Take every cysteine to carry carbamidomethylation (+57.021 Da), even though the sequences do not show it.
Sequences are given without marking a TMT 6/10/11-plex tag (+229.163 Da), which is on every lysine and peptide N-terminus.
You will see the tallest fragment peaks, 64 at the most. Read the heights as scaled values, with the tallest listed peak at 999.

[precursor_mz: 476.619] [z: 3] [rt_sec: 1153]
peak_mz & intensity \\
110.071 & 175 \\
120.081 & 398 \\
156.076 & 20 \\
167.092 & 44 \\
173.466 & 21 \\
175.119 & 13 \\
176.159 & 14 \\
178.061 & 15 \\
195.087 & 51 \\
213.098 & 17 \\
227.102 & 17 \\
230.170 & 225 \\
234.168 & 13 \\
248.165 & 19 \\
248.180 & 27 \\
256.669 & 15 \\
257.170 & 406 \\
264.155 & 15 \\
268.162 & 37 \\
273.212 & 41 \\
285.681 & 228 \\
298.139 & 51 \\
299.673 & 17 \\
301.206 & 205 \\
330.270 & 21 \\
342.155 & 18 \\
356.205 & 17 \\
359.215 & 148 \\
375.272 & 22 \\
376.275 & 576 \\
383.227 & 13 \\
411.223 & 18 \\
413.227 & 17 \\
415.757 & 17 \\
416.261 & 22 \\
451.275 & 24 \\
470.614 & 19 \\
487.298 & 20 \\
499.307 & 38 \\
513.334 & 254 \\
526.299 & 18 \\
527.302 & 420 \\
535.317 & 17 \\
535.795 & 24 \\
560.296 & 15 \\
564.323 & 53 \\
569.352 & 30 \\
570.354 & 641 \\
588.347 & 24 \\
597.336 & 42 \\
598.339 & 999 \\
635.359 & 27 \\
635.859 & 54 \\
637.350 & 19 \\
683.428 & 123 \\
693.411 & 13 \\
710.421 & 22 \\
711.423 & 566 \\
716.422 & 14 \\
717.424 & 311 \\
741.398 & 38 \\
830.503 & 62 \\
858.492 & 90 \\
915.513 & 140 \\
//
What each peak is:
- 376.275: y1 +K
- 513.334: y2 +H
- 257.170: y2^2
- 570.354: y3 +G
- 285.681: y3^2
- 717.424: y4 +F
- 359.215: y4^2
- 830.503: y5 +L
- 415.757: y5^2
- 451.275: y6^2 +A
- 564.323: y8^2 +PE
- 301.206: b1 +A
- 527.302: b3 +PE
- 598.339: b4 +A
- 711.423: b5 +L
- 858.492: b6 +F
- 915.513: b7 +G
- 693.411: b5-18
- 273.212: a1
- 499.307: a3
- 683.428: a5
- 470.614: p-18^3
- 167.092: int. GH-28
- 195.087: int. GH
- 227.102: int. PE
- 298.139: int. PEA
- 342.155: int. FGH
- 411.223: int. PEAL
- 110.071: imm H
- 120.081: imm F
- 230.170: cleaved tag
Candidate: APEALFGHK, 99%
Source protein: cyclin-dependent kinase (CTHT_0036610, G0S7K2)
Location: 255-263
Organism: Chaetomium thermophilum
Order taken from the database: P2-E3

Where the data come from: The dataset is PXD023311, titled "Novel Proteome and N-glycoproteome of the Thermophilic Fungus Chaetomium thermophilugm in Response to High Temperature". The sample was sourced from Thermochaetoides thermophila. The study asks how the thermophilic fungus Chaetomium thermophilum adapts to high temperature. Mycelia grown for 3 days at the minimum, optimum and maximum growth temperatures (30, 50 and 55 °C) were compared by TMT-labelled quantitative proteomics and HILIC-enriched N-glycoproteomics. Sample conditions: strain: CGMCC 3.17990; material: mycelium; medium: CCM medium; time: 3 days growth; temperature: 30, 50 and 55 °C mixed in one TMT set; fraction: 13. Proteolysis was carried out with trypsin. These are HCD spectra acquired on Q Exactive Plus.